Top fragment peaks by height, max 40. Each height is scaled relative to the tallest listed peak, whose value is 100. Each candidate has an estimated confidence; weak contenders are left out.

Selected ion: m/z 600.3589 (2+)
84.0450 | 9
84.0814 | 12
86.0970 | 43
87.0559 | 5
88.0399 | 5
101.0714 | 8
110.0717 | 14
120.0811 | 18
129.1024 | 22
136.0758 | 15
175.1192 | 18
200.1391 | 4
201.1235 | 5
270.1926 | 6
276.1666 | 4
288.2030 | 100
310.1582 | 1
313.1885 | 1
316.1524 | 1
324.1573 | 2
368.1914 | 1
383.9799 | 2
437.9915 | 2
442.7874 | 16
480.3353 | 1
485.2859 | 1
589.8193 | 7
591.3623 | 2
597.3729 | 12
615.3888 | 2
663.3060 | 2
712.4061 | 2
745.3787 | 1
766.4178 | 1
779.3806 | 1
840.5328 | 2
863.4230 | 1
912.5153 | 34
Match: LSDLRVIDLR
P(correct): 95%
PTMs: none | Molecular formula: C52H94N16O16 | Monoisotopic mass: 1198.7034 Da | Matched intensity: 63% | Backbone bonds with an ion: 5 of 9 | Neutral mass: 1198.703 Da | Order taken from the database: L1-S2, L4-R5, V6-D8
Interpreted peaks: 175.1192 y1, 288.2030 y2, 615.3888 y5, 442.7874 y7^2, 201.1235 b2, 316.1524 b3, 912.5153 b8, 270.1926 y2-H2O, 597.3729 y5-H2O, 86.0970 imm L/I, 88.0399 imm D

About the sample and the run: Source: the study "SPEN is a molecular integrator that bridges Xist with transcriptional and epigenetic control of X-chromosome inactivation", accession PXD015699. Origin (species): Mus musculus. Sample details: material: nuclear extract; extract: GFP-trap immunoprecipitate. Digested with trypsin. For these measurements the instrument was Q Exactive HF-X and fragmentation was done by HCD.